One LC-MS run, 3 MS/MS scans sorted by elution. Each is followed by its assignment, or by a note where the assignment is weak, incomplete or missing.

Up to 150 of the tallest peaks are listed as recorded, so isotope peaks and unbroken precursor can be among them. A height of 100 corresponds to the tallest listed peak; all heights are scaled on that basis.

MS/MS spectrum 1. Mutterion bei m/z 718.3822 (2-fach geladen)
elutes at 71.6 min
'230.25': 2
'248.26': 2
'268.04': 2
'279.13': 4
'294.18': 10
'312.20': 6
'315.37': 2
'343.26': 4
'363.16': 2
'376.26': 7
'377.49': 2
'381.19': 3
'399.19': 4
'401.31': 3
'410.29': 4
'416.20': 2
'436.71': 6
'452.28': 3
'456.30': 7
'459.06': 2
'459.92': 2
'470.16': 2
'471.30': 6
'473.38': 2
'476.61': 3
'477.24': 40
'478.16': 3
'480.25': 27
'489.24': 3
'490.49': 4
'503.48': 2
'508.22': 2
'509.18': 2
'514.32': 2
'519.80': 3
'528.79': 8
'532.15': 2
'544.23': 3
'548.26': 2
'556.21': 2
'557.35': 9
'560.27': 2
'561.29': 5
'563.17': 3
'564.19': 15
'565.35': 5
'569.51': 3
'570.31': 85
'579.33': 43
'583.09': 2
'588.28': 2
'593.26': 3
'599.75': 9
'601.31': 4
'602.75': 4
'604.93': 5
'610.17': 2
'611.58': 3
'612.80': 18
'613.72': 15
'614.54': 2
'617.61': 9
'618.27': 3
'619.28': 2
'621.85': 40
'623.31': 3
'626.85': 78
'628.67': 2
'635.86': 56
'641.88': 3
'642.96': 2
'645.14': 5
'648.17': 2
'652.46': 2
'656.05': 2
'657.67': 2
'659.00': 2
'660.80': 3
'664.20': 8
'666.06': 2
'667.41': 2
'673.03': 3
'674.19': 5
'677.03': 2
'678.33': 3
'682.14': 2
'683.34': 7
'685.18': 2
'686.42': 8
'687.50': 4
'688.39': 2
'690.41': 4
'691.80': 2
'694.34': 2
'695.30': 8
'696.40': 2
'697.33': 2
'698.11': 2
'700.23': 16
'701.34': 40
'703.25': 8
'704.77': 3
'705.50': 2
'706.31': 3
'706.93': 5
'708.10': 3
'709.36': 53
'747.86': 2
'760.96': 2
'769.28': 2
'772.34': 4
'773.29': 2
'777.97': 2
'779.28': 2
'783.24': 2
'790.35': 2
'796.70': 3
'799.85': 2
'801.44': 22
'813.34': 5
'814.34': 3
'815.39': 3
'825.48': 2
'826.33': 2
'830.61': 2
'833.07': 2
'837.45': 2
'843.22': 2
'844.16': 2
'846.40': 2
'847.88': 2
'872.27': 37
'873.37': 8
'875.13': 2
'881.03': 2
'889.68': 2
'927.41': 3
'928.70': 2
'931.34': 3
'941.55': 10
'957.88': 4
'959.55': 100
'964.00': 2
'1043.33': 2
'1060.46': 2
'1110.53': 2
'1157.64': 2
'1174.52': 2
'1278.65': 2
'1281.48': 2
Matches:
#1 (+229.16)-WFTHASPTLF | 0.99
Formula: C68[13C]4H99N14[15N]O16
Matched intensity: 40%
Taxon: Homo sapiens
Cleavage: one end was not made by the enzyme
Residues whose order the peaks leave open: W1-F2
Fragment assignments:
279.13  y2
477.24  y4
564.19  y5
772.34  y7
563.17  b2
664.20  b3
801.44  b4
872.27  b5
959.55  b6
480.25  b6++
528.79  b7++
1157.64  b8
579.33  b8++
635.86  b9++
941.55  b6-H2O
709.36  parent-H2O++
478.16  y4 M+1
565.35  y5 M+1
773.29  y7 M+1

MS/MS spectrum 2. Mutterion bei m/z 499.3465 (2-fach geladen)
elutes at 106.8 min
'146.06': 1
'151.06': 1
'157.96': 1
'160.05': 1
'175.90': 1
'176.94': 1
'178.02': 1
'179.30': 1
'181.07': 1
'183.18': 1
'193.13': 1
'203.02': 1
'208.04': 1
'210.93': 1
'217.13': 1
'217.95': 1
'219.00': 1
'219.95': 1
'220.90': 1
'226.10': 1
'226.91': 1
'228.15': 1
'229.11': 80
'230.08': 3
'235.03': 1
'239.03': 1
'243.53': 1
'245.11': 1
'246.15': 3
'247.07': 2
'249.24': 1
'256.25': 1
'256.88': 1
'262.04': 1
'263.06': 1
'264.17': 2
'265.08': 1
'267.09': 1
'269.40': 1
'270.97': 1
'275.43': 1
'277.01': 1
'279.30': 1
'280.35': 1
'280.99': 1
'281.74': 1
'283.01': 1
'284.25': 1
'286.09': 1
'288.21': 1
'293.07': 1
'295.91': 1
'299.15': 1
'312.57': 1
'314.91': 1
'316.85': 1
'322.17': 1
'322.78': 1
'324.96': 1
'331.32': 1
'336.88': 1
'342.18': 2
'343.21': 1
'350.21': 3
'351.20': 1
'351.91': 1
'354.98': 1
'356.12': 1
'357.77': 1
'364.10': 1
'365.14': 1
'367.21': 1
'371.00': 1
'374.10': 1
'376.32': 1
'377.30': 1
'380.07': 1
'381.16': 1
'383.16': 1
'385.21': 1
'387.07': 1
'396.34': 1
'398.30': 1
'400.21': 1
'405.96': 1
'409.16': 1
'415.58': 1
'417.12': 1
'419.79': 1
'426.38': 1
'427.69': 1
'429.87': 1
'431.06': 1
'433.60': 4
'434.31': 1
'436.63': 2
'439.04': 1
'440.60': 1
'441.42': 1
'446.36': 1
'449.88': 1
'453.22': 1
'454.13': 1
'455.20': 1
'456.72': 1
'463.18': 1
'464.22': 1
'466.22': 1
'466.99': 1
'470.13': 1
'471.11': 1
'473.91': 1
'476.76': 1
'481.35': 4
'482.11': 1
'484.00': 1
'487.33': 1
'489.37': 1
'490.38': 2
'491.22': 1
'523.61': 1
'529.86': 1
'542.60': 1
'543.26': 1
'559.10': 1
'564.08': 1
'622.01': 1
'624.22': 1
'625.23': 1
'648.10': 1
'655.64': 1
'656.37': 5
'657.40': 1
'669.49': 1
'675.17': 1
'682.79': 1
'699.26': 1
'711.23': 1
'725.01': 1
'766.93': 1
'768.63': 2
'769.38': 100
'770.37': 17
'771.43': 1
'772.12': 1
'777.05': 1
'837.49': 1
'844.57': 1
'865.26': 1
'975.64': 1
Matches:
#1 (+229.16)-IISIIPL | 0.75
#2 (+229.16)-LLSLLPL | 0.15
These differ only by I and L, which have the same mass.
Fragment assignments for the leading candidate:
229.11  y2
342.18  y3
656.37  b4
769.38  b5
657.40  b4 M+1
770.37  b5 M+1

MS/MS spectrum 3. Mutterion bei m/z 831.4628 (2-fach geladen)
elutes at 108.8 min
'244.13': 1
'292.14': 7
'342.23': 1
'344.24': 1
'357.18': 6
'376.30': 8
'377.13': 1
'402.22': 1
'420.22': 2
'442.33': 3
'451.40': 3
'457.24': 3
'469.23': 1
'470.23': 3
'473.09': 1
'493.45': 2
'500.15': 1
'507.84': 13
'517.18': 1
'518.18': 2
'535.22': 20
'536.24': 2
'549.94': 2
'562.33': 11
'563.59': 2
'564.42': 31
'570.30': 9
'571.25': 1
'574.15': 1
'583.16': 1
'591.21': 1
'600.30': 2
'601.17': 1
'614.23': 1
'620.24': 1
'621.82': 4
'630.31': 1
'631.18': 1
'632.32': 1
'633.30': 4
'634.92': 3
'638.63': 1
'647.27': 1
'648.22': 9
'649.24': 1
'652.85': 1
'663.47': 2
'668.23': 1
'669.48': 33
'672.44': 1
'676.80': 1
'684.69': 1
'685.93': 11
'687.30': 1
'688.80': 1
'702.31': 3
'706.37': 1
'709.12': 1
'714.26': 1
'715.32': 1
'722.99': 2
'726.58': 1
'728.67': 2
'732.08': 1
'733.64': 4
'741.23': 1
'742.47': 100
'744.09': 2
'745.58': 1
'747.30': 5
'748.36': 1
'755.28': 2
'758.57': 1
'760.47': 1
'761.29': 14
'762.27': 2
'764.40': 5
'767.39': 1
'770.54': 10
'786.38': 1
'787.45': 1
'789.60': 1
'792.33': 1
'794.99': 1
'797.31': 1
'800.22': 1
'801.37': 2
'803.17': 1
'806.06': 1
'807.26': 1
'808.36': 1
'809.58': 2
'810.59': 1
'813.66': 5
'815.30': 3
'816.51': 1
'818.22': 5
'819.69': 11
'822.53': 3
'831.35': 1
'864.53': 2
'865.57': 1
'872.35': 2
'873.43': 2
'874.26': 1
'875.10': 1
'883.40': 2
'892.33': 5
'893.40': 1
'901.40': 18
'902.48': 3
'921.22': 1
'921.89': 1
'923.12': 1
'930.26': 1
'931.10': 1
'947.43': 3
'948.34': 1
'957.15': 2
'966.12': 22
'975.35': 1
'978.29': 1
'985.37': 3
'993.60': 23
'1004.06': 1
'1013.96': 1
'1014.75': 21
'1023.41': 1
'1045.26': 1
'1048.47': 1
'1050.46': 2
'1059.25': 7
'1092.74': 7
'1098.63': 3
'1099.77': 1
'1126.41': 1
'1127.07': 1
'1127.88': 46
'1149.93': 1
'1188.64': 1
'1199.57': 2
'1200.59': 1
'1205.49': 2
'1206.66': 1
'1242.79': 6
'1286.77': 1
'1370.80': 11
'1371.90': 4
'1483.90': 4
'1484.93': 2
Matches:
#1 (+229.16)-NLLVTMLIDQLC(+57.02) | 0.99
Formula: C70[13C]4H129N16[15N]O21S2
Matched intensity: 56%
Taxon: Homo sapiens
Cleavage: one end was not made by the enzyme
Residues whose order the peaks leave open: N1-L2
Fragment assignments:
292.14  y2
535.22  y4
648.22  y5
761.29  y6
892.33  y7
993.60  y8
1092.74  y9
457.24  b2
570.30  b3
669.48  b4
770.54  b5
901.40  b6
1014.75  b7
1127.88  b8
1242.79  b9
1370.80  b10
1483.90  b11
518.18  y4-NH3
742.47  a5
822.53  parent-H2O++
536.24  y4 M+1
571.25  b3 M+1
649.24  y5 M+1
762.27  y6 M+1
893.40  y7 M+1
902.48  b6 M+1
1371.90  b10 M+1
1484.93  b11 M+1

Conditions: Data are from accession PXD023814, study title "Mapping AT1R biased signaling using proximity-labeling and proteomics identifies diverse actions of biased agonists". The sample was sourced from Homo sapiens. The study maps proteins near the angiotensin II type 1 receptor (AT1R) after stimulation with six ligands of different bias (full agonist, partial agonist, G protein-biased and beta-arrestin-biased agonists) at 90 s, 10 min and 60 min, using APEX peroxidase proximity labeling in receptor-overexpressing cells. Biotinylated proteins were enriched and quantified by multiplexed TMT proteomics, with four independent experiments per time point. Conditions of this sample: material: cells (streptavidin-enriched proximity-labeled proteins); genotype: doxycycline-inducible AT1R-APEX overexpression; extract: biotin-streptavidin enrichment; method: TMT multiplexed labeling, Orbitrap. The proteins had been digested by trypsin. Note that fragmentation was by CID. MS2 resolution: low (0.5 m/z tolerance).